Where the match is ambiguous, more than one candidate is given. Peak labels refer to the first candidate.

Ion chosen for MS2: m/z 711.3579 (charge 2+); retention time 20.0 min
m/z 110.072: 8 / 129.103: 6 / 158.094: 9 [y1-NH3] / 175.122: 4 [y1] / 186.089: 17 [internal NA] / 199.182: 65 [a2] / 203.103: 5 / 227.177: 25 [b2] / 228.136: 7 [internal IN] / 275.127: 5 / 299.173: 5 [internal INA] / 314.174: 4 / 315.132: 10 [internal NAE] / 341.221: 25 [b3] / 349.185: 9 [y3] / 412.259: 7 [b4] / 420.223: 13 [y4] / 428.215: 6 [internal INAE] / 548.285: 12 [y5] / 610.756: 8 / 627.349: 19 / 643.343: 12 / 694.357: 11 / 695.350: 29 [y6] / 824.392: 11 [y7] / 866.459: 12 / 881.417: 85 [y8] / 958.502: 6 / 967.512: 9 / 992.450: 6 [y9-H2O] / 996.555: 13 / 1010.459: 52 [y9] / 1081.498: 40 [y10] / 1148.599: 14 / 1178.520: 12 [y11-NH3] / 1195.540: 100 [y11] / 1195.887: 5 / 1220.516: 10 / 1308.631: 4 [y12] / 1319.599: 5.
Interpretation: IINAEGEFQASSR [firm]
Modifications: none | Calculated monoisotopic mass: 1420.6947 Da | Explained intensity: 78% | Bonds covered: 11 of 12 | Source protein: Band 7 domain-containing protein (C3Y92_00050, A0A4P6HWR8) | Position in protein: 184-196

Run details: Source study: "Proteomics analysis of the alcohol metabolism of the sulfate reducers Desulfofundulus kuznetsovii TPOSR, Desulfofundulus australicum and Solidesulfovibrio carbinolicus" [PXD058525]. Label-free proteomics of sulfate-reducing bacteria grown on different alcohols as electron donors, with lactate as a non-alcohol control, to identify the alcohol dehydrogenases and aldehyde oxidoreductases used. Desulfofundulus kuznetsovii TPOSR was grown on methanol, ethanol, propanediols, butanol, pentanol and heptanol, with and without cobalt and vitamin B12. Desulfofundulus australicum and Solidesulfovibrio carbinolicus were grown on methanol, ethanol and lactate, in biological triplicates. The sample: material: cells; genotype: wild type; treatment: electron donor: ethanol; dose: 20 mM; medium: sulfate basal medium with cobalt and vitamin B12; time: mid-exponential phase. Proteolytic enzyme: trypsin. Spectra from Orbitrap Exploris 480, fragmentation method HCD.